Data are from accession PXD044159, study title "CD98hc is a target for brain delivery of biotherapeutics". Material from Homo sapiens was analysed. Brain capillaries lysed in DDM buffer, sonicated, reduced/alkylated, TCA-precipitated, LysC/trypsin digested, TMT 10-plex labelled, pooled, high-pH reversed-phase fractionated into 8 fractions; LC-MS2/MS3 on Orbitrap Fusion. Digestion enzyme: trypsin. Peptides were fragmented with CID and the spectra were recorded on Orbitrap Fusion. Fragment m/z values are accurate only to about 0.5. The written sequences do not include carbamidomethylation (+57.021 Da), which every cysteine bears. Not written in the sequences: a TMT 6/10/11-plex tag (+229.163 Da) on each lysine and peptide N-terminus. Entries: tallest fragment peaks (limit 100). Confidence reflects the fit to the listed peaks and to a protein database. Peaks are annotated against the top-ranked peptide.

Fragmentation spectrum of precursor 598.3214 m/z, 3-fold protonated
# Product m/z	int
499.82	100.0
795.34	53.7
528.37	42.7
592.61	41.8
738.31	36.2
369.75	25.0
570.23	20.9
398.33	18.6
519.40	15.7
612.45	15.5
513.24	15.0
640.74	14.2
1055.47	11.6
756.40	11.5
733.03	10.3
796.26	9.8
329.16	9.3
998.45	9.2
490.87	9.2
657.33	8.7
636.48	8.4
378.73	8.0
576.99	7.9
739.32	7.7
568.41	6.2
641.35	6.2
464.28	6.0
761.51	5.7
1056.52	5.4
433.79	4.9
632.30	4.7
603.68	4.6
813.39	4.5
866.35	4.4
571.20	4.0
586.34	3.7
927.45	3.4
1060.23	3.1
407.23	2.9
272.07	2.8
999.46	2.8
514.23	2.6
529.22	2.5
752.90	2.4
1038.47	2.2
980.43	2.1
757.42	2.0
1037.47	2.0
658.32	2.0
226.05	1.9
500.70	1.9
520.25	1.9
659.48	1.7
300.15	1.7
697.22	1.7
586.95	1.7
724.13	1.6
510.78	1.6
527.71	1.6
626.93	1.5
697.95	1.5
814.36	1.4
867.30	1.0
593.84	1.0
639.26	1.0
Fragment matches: {"499.82": "b9^2", "795.34": "y9", "528.37": "b10^2", "592.61": "precursor-H2O^3", "738.31": "y8", "369.75": "y8^2", "570.23": "y6", "398.33": "y9^2", "519.40": "y12^2 or b10-H2O^2", "612.45": "b12^2", "513.24": "y5", "640.74": "b13^2", "1055.47": "b10", "756.40": "b6", "733.03": "b15^2", "796.26": "y9+i", "329.16": "y3", "998.45": "b9", "490.87": "y11^2 or b9-H2O^2", "657.33": "b5", "576.99": "b11^2", "739.32": "y8+i", "641.35": "y7", "761.51": "b16^2", "1056.52": "b10+i", "433.79": "y10^2", "813.39": "b7", "866.35": "y10", "571.20": "y6+i", "586.34": "b4", "927.45": "b8", "272.07": "y2", "999.46": "b9+i", "514.23": "y5+i", "1038.47": "b10-NH3", "980.43": "y11", "757.42": "b6+i", "658.32": "b5+i", "814.36": "b7+i", "867.30": "y10+i"}
Likeliest peptide: GEIGAVGNAGPAGP[Oxidation]AGPR, 0.75